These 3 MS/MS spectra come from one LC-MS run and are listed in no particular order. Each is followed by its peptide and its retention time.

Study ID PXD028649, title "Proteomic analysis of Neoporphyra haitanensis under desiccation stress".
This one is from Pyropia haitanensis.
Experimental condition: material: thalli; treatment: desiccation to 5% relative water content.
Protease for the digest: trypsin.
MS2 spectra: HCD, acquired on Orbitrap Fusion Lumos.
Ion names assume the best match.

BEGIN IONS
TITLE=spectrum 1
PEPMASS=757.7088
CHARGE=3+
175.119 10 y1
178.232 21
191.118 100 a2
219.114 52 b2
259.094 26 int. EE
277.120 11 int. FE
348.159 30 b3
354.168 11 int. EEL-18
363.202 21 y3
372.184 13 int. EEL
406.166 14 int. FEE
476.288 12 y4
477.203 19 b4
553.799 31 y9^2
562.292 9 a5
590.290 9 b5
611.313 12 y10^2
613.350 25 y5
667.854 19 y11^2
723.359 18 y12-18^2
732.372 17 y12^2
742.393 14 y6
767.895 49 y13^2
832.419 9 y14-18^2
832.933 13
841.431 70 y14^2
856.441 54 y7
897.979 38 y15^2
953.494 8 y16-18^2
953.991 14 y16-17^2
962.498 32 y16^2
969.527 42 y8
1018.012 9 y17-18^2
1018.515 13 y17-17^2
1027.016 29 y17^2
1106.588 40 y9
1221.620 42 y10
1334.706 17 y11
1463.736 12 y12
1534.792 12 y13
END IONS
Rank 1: AFEELFAELDHLNEHLSTR (99%)
Eluted at 57.5 min

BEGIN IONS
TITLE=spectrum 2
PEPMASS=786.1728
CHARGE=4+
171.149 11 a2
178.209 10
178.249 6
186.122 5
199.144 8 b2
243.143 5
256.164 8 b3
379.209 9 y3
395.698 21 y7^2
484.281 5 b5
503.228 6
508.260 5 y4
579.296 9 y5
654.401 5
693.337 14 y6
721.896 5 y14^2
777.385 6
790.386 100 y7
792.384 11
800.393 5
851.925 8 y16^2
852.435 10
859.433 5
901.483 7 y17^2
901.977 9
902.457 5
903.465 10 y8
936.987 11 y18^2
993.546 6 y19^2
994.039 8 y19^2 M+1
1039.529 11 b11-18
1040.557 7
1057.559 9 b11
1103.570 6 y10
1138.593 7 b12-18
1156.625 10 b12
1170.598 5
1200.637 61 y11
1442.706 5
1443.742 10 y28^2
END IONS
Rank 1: VVGIDLGTTNSVIAVMEGGKPTVIPNAEGFR (99%)
Eluted at 57.2 min

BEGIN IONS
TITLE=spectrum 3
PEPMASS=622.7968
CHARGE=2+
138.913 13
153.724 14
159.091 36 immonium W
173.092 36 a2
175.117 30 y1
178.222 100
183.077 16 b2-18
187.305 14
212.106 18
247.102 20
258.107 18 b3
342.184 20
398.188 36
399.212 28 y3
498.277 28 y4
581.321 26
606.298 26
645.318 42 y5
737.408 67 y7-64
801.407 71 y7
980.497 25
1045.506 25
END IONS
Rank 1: EAGWGVM[+15.9949]VSHR (99%)
Eluted at 17.4 min